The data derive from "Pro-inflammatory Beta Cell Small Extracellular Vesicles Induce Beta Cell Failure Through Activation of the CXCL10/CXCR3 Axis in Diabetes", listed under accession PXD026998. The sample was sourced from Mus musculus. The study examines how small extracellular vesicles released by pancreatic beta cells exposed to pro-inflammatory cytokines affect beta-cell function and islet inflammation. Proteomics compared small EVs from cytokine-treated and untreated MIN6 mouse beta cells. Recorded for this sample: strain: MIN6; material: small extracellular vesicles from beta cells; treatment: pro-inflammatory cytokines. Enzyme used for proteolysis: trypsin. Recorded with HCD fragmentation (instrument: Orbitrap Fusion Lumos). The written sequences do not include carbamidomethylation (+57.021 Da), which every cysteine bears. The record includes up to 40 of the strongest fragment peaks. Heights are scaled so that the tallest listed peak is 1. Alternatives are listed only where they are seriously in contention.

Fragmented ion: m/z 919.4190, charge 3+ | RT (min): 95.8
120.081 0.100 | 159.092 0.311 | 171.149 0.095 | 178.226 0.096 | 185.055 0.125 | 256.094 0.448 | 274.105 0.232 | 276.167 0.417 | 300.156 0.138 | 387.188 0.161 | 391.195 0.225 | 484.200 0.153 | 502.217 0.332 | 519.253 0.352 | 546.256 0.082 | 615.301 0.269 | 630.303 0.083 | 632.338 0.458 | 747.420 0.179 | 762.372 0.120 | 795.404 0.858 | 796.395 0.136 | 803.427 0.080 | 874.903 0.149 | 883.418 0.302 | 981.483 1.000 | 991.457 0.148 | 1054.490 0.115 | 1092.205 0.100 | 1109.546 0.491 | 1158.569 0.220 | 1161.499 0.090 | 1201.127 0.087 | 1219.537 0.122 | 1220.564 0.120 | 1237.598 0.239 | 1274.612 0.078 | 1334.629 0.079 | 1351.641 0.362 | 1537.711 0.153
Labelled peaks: 276.167 (y2), 391.195 (y3), 519.253 (y4), 632.338 (y5), 795.404 (y6), 981.483 (y7), 1109.546 (y8), 1237.598 (y9), 1351.641 (y10), 1537.711 (y11), 883.418 (y13(2+)), 274.105 (b3), 387.188 (b4), 502.217 (b5), 615.301 (b6), 762.372 (b7), 1219.537 (b11), 1220.564 (y9-NH3), 1334.629 (y10-NH3), 874.903 (y13-NH3(2+)), 185.055 (b2-H2O), 256.094 (b3-H2O), 484.200 (b5-H2O), 300.156 (ALD internal), 120.081 (Imm-F), 159.092 (Imm-W)
Call: DSALDLFNDPMWNQQWYLQDTR
Chance of being right: 0.99
Next best: n/a
Elemental formula: C123H174N32O39S; Calculated mass: 2755.2337 Da; Intensity explained: 83%; Cleavages seen: 16 of 21; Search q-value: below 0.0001; Precursor neutral mass: 2755.235 Da